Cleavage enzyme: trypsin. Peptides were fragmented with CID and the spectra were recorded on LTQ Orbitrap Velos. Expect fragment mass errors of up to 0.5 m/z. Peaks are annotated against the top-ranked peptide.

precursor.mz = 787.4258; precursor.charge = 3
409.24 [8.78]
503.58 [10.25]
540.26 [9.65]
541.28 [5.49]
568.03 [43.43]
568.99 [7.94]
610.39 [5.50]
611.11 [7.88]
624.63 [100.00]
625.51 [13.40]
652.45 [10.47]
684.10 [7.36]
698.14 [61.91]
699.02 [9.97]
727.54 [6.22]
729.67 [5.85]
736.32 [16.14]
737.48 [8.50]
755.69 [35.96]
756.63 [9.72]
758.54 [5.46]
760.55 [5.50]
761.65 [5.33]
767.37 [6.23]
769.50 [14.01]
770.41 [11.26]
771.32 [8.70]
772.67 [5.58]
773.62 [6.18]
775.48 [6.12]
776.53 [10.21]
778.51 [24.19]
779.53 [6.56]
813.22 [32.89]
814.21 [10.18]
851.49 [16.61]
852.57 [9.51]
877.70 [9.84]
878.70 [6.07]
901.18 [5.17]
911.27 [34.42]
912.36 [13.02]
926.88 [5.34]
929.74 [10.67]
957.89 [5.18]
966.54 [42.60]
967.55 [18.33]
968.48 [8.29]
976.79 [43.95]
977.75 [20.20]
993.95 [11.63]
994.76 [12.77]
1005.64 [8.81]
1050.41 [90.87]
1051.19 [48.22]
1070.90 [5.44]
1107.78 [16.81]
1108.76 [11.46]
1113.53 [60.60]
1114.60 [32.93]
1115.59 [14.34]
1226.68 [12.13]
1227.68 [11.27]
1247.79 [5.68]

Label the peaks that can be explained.
y3 +FDK at 409.24 | y4 +M at 540.26 | y6 +PV at 736.32 | y7 +D at 851.49 | y8 +D at 966.54 | y9 +F at 1113.53 | y10 +L at 1226.68 | b7 at 778.51 | b8 +V at 877.70 | b10 +GA at 1005.64 | b10^2 at 503.58 | b11^2 +E at 568.03 | b12 +L at 1247.79 | b12^2 at 624.63 | b13^2 +F at 698.14 | b14^2 +D at 755.69 | b15^2 +D at 813.22 | b17^2 +PV at 911.27 | b18^2 +M at 976.79 | b19^2 +F at 1050.41 | b20^2 +D at 1107.78 | b7-H2O at 760.55 | y6 iso1 at 737.48 | b7 iso1 at 779.53 | y7 iso1 at 852.57 | b8 iso1 at 878.70 | y8 iso1 at 967.55 | y9 iso1 at 1114.60 | y10 iso1 at 1227.68

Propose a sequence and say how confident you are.
* AKRPLLVVGAELFDDPVMFDK, confident, 99%

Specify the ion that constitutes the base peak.
m/z 624.63: b12^2, the first 12 residues (AKRPLLVVGAEL), charge 2+.